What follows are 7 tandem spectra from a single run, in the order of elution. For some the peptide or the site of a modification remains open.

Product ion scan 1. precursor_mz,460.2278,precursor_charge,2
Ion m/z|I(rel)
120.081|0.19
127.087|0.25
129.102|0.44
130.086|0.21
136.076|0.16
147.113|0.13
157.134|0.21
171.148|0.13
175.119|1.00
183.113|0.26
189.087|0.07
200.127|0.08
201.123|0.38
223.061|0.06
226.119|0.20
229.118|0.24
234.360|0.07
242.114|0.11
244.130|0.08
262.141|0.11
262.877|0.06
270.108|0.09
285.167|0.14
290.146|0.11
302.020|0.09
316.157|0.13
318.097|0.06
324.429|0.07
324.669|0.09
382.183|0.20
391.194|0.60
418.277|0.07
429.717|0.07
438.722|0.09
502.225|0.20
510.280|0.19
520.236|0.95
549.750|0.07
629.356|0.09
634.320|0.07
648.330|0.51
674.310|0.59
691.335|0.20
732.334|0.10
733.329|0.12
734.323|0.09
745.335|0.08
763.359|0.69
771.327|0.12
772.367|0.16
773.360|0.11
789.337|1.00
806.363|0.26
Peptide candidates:
  (+43.01)-IDKETDR: more likely than not, 65%
  IDK(+43.01)ETDR: less likely, 20%
Same sequence; the site is what is uncertain.
Organism: Salpingoeca rosetta
Annotated peaks (first sequence): 129.102 [a1] | 175.119 [y1] | 244.130 [a2] | 290.146 [y2] | 316.157 [y5-NH3(2+)] | 324.669 [y5(2+)] | 382.183 [y6(2+)] | 391.194 [y3] | 502.225 [y4-H2O] | 520.236 [y4] | 648.330 [y5] | 745.335 [b6] | 763.359 [y6]

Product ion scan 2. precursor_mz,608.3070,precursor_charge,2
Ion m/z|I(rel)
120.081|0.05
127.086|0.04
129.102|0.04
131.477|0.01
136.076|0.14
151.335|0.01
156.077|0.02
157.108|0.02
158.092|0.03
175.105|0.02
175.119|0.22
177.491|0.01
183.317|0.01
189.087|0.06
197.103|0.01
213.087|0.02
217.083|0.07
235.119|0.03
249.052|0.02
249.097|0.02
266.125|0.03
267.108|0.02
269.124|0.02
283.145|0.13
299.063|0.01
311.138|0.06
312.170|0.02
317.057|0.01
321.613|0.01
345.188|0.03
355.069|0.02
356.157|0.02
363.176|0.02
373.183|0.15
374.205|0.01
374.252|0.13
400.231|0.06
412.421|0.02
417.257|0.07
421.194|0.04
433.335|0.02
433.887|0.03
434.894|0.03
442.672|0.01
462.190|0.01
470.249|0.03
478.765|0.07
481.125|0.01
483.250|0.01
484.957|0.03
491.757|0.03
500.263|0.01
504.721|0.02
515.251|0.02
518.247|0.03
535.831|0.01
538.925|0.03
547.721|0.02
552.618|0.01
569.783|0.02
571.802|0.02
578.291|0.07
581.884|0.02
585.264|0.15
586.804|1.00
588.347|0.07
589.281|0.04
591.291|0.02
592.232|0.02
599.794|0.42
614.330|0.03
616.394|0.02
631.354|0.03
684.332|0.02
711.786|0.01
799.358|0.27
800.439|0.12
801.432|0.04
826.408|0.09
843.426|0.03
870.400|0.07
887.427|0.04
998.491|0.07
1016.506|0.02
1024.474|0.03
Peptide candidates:
  SERPDVDAK(+43.01)R: highly likely, 90%
Precursor error: -0.8 ppm; Explained intensity: 38%; Bonds covered: 7 of 9; Organism: Salpingoeca rosetta; Order not shown by the fragments: S1-E2, P4-D5
Annotated peaks: 157.108 [y1-H2O] | 158.092 [y1-NH3] | 175.119 [y1] | 189.087 [a2] | 217.083 [b2] | 345.188 [a3] | 356.157 [b3-NH3] | 373.183 [b3] | 400.231 [y3-NH3] | 417.257 [y3] | 491.757 [y8-NH3(2+)] | 585.264 [b5] | 599.794 [precursor-NH3(2+)] | 614.330 [y5-NH3] | 631.354 [y5] | 684.332 [b6] | 799.358 [b7] | 826.408 [y7-NH3] | 843.426 [y7] | 870.400 [b8] | 1024.474 [b9-NH3]

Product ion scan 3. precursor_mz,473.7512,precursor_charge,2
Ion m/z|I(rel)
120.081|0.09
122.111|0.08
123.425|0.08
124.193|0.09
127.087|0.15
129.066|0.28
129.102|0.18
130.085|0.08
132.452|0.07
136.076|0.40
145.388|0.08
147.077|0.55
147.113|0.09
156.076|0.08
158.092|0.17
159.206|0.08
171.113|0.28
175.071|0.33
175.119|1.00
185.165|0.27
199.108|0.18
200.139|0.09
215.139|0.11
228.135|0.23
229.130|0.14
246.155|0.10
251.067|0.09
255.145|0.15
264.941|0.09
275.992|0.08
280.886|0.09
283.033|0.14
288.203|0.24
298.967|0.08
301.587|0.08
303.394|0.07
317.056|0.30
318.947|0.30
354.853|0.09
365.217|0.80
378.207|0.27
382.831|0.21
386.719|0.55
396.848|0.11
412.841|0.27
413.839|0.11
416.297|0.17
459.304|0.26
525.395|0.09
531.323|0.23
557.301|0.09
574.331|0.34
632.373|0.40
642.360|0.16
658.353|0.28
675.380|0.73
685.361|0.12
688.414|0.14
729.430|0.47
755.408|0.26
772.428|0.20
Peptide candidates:
  SSPTDK(+43.01)IR: highly likely, 90%
Precursor error: -0.1 ppm; Explained intensity: 40%; Bonds covered: 6 of 7; Organism: Salpingoeca rosetta; Order not shown by the fragments: none
Annotated peaks: 147.077 [a2] | 158.092 [y1-NH3] | 175.071 [b2] | 175.119 [y1] | 288.203 [y2] | 378.207 [y6-NH3(2+)] | 386.719 [y6(2+)] | 459.304 [y3] | 557.301 [y4-NH3] | 574.331 [y4] | 658.353 [y5-NH3] | 675.380 [y5] | 755.408 [y6-NH3] | 772.428 [y6]

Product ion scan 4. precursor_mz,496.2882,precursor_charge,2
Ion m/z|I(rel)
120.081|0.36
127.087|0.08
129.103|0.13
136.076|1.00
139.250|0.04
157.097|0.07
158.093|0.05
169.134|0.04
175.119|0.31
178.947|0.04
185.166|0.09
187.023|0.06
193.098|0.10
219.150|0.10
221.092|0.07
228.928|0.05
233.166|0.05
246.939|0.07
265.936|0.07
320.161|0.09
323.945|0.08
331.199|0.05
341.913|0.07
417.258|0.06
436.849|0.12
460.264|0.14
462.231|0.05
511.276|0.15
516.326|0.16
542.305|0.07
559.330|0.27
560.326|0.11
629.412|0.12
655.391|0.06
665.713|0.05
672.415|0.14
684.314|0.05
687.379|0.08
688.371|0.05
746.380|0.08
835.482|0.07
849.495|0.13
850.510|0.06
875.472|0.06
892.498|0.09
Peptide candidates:
  VGYLVNK(+43.01)R: highly likely, 85%
Precursor error: +0.8 ppm; Explained intensity: 52%; Bonds covered: 6 of 7; Organism: Salpingoeca rosetta; Order not shown by the fragments: N6-K7
Annotated peaks: 129.103 [a2] | 136.076 [Y immonium] | 157.097 [b2] | 158.093 [y1-NH3] | 175.119 [y1] | 193.098 [internal GY-CO] | 221.092 [internal GY] | 320.161 [b3] | 460.264 [y3] | 542.305 [y4-NH3] | 559.330 [y4] | 655.391 [y5-NH3] | 672.415 [y5] | 835.482 [y6] | 875.472 [y7-NH3] | 892.498 [y7]

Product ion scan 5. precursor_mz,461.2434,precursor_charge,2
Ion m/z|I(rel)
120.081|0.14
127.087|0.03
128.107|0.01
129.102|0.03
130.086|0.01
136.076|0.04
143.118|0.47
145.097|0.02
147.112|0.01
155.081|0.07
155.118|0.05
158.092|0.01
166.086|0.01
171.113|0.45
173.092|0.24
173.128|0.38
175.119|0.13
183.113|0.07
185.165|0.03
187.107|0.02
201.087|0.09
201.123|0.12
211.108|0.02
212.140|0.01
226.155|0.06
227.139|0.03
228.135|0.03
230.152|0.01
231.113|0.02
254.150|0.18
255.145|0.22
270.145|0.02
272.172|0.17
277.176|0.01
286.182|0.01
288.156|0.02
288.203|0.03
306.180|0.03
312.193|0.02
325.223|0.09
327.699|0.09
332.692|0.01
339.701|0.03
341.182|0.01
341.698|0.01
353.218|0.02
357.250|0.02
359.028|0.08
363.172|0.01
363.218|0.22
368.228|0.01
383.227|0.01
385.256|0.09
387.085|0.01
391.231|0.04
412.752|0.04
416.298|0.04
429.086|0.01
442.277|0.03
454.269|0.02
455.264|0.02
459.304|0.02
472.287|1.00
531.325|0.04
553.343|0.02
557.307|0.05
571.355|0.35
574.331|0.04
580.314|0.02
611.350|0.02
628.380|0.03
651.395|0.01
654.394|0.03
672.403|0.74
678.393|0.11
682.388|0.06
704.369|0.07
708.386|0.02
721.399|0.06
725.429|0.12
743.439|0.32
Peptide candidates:
  AEFDK(+43.01)LR: about even, 40%
Annotated peaks: 120.081 [F immonium] | 158.092 [y1-NH3] | 173.092 [a2] | 175.119 [y1] | 201.087 [b2] | 288.203 [y2] | 442.277 [y3-NH3] | 459.304 [y3] | 557.307 [y4-NH3] | 574.331 [y4] | 704.369 [y5-NH3] | 721.399 [y5]

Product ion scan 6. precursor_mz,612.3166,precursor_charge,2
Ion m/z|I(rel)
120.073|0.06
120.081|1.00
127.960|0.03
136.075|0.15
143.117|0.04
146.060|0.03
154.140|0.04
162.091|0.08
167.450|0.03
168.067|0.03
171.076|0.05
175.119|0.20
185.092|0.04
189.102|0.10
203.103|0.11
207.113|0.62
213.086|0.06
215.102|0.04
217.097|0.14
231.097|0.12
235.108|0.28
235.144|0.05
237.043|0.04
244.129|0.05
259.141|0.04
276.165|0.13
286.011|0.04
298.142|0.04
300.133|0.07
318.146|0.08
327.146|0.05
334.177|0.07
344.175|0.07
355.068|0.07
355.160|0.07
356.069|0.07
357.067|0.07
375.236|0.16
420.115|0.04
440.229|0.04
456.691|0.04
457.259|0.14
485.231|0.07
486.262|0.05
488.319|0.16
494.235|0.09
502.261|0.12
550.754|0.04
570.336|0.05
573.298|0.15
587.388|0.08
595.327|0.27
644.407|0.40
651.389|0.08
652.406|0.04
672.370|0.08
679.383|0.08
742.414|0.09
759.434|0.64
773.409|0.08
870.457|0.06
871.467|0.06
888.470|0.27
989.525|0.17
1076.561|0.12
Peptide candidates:
  FSTEN(+0.98)GVIVTR: almost certain, 99%
Precursor error: -0.6 ppm; Explained intensity: 62%; Bonds covered: 10 of 10; Organism: Salpingoeca rosetta; Order not shown by the fragments: none
Annotated peaks: 120.081 [F immonium] | 175.119 [y1] | 203.103 [internal TE-CO] | 207.113 [a2] | 213.086 [internal TE-H2O] | 217.097 [b2-H2O] | 231.097 [internal TE] | 235.108 [b2] | 259.141 [y2-NH3] | 276.165 [y2] | 318.146 [b3-H2O] | 375.236 [y3] | 486.262 [y9-H2O(2+)] | 488.319 [y4] | 587.388 [y5] | 644.407 [y6] | 742.414 [y7-NH3] | 759.434 [y7] | 888.470 [y8] | 989.525 [y9] | 1076.561 [y10]

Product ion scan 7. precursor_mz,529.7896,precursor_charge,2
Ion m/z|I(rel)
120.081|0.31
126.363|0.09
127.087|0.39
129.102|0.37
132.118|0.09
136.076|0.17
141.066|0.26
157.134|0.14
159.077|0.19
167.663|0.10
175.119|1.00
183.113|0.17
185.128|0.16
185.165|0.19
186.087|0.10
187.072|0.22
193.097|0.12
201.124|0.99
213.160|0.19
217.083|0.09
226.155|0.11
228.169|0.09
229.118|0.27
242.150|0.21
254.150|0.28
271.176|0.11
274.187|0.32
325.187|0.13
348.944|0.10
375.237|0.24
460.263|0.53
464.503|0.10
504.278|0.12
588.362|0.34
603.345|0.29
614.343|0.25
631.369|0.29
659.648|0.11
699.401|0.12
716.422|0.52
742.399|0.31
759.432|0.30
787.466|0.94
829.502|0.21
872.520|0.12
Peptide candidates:
  ADIQK(+43.01)WVR: highly likely, 90%
Precursor error: -2.1 ppm; Explained intensity: 30%; Bonds covered: 6 of 7; Organism: Salpingoeca rosetta; Order not shown by the fragments: A1-D2
Annotated peaks: 159.077 [a2] | 175.119 [y1] | 187.072 [b2] | 274.187 [y2] | 460.263 [y3] | 614.343 [y4-NH3] | 631.369 [y4] | 742.399 [y5-NH3] | 759.432 [y5] | 872.520 [y6]

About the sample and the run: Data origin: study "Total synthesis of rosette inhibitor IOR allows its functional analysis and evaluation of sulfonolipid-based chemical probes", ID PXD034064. Cleaved with trypsin.